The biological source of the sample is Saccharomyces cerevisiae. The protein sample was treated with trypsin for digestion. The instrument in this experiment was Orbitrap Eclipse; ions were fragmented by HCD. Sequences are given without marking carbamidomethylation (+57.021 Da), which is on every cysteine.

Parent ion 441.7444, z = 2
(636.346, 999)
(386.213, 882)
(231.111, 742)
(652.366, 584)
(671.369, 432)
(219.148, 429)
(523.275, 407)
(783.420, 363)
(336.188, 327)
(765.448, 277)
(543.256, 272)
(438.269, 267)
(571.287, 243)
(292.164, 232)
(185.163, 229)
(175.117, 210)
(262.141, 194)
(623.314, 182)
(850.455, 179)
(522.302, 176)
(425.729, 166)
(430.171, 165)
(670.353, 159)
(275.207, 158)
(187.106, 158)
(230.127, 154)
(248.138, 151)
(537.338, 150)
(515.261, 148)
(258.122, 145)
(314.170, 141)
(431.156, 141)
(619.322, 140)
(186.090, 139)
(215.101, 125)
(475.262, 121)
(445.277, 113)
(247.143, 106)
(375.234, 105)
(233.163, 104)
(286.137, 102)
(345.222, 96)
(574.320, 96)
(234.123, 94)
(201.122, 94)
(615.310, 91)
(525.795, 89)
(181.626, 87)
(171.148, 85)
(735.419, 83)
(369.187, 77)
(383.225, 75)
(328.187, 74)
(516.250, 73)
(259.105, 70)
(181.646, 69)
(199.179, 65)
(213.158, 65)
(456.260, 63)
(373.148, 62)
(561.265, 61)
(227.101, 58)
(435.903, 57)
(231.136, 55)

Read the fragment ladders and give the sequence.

Precursor at m/z 441.7444 and 2+, hence neutral mass 881.474 Da.

y ladder, starting at 19.018 for water plus a proton, read from the C-terminus:
y1 175.117: +156.099 = R
y3 375.234: +200.117 = maybe L/I + S, or T + V; order not shown
y4 522.302: +147.068 = F
y5 636.346: +114.044 = N
y6 783.420: +147.074 = F
Subtract the last y ion from the whole peptide (MH+): 99.06 = V

Sequence with mass gaps: VFNF[gap 200.117]R.

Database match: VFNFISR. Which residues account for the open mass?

Gap 200.117 -> IS (200.116)
Its calculated mass is 881.476 Da, and the precursor gives 881.474.

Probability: 0.95
Fragment assignments:
- y1, 175.117
- y3, 375.234
- y4, 522.302
- y5, 636.346
- y6, 783.420
- b2, 247.143
- y5-NH3, 619.322
- a2, 219.148